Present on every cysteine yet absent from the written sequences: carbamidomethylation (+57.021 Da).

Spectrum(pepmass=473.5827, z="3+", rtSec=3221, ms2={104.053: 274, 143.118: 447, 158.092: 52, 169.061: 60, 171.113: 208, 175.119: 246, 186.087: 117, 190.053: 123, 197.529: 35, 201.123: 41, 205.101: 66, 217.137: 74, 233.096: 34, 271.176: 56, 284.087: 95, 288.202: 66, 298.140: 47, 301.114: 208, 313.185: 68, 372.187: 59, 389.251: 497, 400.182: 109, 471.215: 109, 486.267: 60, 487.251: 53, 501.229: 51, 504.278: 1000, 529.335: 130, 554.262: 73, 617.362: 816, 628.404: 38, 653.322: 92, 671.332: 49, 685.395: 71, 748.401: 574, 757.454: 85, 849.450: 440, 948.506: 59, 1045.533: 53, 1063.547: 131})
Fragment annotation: y1 +R = 175.12 | y2 +L = 288.20 | y3 +T = 389.25 | y4 +D = 504.28 | y5 +I = 617.36 | y6 +M = 748.40 | y7 +T = 849.45 | y9 +DV = 1063.55 | b2 +AV = 171.11 | b5 +GQD = 471.22 | b7 +VT = 671.33 | y1-NH3 = 158.09 | y2-NH3 = 271.18 | y4-H2O = 486.27 | y4-NH3 = 487.25 | y9-H2O = 1045.53 | b7-H2O = 653.32 | a2 = 143.12 | internal GQ = 186.09 | internal VT = 201.12 | internal TM-CO = 205.10 | internal TM = 233.10 | internal GQD = 301.11 | internal VGQD = 400.18 | immonium M = 104.05
Top candidate: AVGQDVTMIDTLR
Estimated confidence: very high
PTMs: none
Calculated monoisotopic mass: 1417.7235 Da
Error: +1.9 ppm
Share of listed intensity explained: 84%
Bond coverage: 10 of 12
Stretches of unproven order: A1-V2, G3-Q4

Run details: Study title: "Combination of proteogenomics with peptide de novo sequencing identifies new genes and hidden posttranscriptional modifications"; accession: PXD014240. Derived from Sordaria macrospora. Recorded for this sample: strain: R19027 (wild type); genotype: wild type; genome: PRJNA391581; material: mycelium; time: 7 days; medium: BMM liquid medium; method: trypsin digestion, pH 8. Protease used: trypsin.